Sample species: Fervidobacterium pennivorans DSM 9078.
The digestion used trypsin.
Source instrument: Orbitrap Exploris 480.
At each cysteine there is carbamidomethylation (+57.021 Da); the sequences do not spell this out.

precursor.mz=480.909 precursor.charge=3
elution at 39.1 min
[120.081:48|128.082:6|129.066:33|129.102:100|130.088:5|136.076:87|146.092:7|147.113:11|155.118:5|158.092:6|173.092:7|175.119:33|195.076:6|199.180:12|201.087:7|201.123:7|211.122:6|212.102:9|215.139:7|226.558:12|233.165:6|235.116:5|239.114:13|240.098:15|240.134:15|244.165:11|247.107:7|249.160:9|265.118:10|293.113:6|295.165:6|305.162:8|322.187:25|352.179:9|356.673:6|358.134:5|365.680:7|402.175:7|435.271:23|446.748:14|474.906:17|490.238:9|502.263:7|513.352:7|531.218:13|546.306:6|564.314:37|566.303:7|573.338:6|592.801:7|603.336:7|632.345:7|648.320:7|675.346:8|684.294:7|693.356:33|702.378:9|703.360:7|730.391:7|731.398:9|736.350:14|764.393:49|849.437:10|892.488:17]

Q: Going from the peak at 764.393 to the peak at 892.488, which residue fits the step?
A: Gap of 128.095 observed, consistent with residue mass 128.095 for lysine (K).

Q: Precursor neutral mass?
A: M = (m/z − 1.00728) × 3 = 1439.705 Da.

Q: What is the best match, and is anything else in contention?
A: QQYEKAEEIFR (confidence 99%)

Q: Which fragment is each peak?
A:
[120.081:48 immonium F|128.082:6 ?|129.066:33 ?|129.102:100 ?|130.088:5 ?|136.076:87 immonium Y|146.092:7 ?|147.113:11 ?|155.118:5 ?|158.092:6 y1-NH3|173.092:7 int(AE-CO)|175.119:33 y1|195.076:6 ?|199.180:12 ?|201.087:7 int(AE)|201.123:7 ?|211.122:6 ?|212.102:9 ?|215.139:7 ?|226.558:12 ?|233.165:6 ?|235.116:5 ?|239.114:13 b2-H2O|240.098:15 b2-NH3|240.134:15 ?|244.165:11 ?|247.107:7 ?|249.160:9 ?|265.118:10 int(YE-CO)|293.113:6 int(YE)|295.165:6 ?|305.162:8 y2-NH3|322.187:25 y2|352.179:9 ?|356.673:6 ?|358.134:5 ?|365.680:7 b6-H2O(2+)|402.175:7 b3-H2O|435.271:23 y3|446.748:14 y7(2+)|474.906:17 p-H2O(3+)|490.238:9 ?|502.263:7 y8-H2O(2+)|513.352:7 ?|531.218:13 b4-H2O|546.306:6 y4-H2O|564.314:37 y4|566.303:7 ?|573.338:6 ?|592.801:7 y9(2+)|603.336:7 ?|632.345:7 ?|648.320:7 y10-NH3(2+)|675.346:8 y5-H2O|684.294:7 ?|693.356:33 y5|702.378:9 ?|703.360:7 ?|730.391:7 ?|731.398:9 ?|736.350:14 ?|764.393:49 y6|849.437:10 ?|892.488:17 y7]

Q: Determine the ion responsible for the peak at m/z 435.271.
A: m/z 435.271 is identified as y3, representing the last 3 residues (IFR), charge 1+.

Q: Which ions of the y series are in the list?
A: y1, y2, y3, y4, y5, y6, y7 and y9.